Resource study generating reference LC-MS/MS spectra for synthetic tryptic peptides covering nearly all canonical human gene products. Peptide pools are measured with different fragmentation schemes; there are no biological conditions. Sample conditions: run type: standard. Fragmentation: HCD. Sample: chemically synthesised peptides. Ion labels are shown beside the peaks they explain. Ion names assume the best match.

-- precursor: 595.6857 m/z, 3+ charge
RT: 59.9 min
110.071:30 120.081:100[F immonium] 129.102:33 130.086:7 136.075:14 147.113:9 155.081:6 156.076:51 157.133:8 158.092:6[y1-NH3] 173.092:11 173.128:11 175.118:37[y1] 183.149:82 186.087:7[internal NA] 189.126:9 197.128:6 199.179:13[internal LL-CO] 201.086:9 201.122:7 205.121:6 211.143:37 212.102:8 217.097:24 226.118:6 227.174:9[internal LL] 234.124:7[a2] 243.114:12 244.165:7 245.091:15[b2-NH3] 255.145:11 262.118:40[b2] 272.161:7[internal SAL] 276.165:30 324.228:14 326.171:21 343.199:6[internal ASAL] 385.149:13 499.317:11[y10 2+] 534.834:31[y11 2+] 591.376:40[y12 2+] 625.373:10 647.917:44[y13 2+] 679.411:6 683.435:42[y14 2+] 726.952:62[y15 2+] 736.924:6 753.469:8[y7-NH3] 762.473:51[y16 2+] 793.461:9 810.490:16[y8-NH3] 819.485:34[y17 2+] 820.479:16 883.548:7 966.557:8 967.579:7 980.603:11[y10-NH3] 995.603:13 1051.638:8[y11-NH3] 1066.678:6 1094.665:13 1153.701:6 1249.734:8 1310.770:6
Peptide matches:
1. FNASALLAGLGARLAALR - 0.99
Calculated mass: 1784.0421 Da
Explained intensity: 50%
Bond coverage: 9 of 17
Order taken from the database: G9-L17